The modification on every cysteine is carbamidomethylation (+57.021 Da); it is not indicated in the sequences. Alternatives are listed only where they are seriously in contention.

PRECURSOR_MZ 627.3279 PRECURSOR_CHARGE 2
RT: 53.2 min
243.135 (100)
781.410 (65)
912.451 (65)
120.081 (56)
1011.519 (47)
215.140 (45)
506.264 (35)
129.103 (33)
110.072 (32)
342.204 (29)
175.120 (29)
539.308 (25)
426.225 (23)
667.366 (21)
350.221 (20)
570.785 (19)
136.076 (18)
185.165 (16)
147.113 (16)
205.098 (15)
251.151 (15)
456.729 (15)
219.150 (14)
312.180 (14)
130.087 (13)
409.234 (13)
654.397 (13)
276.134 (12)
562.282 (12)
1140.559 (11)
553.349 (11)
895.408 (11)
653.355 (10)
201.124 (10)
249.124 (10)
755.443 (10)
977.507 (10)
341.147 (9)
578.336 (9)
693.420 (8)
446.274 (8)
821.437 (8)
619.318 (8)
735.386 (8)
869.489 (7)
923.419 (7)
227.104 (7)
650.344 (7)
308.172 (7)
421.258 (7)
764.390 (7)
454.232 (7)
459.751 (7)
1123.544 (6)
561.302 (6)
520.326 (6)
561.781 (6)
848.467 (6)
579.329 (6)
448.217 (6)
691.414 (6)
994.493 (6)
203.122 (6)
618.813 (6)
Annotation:
| m/z | ion |
|---|---|
| 175.120 | y1 |
| 312.180 | y2 |
| 426.225 | y3 |
| 539.308 | y4 |
| 667.366 | y5 |
| 781.410 | y6 |
| 912.451 | y7 |
| 456.729 | y7^2 |
| 1011.519 | y8 |
| 506.264 | y8^2 |
| 1140.559 | y9 |
| 570.785 | y9^2 |
| 243.135 | b2 |
| 342.204 | b3 |
| 650.344 | y5-NH3 |
| 764.390 | y6-NH3 |
| 448.217 | y7-NH3^2 |
| 994.493 | y8-NH3 |
| 1123.544 | y9-NH3 |
| 561.781 | y9-H2O^2 |
| 215.140 | a2 |
| 618.813 | precursor-NH3^2 |
| 110.072 | H immonium |
| 619.318 | precursor-NH3^2 13C |
ID: IEVMNQLNHR - secure
Elemental formula: C52H88N18O16S; Matched intensity: 57%; Bonds covered: 9 of 9; Protein: Myosin light chain kinase 2, skeletal/cardiac muscle (MYLK2, Q9H1R3); Observed mass: 1252.641 Da; Order not fixed by the main ion series: none

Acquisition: This sample is of Homo sapiens origin. Note that fragmentation was by HCD.